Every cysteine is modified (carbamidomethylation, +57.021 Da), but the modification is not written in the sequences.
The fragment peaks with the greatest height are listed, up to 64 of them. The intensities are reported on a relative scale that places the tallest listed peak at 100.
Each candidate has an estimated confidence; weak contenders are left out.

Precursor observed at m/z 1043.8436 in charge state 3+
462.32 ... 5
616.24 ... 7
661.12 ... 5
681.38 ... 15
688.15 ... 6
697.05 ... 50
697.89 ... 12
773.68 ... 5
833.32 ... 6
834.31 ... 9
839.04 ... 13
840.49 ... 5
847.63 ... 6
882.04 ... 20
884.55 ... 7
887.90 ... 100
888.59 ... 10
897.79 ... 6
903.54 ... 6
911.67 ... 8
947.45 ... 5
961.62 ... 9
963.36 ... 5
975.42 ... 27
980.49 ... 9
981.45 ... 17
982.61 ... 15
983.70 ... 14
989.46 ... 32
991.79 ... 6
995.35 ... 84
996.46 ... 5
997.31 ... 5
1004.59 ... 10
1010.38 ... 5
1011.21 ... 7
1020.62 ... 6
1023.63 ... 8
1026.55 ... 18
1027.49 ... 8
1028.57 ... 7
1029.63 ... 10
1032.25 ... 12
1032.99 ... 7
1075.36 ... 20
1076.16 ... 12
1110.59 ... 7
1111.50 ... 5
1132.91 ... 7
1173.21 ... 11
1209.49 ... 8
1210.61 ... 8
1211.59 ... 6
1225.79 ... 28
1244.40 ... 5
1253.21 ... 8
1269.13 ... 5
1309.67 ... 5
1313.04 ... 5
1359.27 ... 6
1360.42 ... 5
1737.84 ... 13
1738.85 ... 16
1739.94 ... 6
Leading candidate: IIQDRCPHTRDSTIQVVENGESSQGRF
Confidence: 90%
Could also be: none close
Chemical formula: C129H209N43O46S
Precursor error: +1.0 ppm
Matched intensity: 34%
Bond coverage: 9 of 26
Protein: Uromodulin (UMOD, P07911)
Position in protein: 522-548
Taxon: Homo sapiens
Marked peaks:
y6 681.38
b11^2 697.05
b14^2 847.63
y23^3 887.90
b15^2 911.67
y9-H2O 963.36
y9 981.45
b8 1020.62
b18^2 1075.36
y10 1110.59
y10 13C 1111.50
y11 1209.49
y16 1737.84
y16 13C 1738.85

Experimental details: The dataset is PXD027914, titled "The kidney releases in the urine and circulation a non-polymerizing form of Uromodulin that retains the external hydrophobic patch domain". The sample was sourced from Homo sapiens. Sample details: method: Orbitrap Fusion Lumos, chymotrypsin digest, CID. Digestion was done with chymotrypsin. Fragmentation method: CID. Fragment tolerance: 0.5 m/z.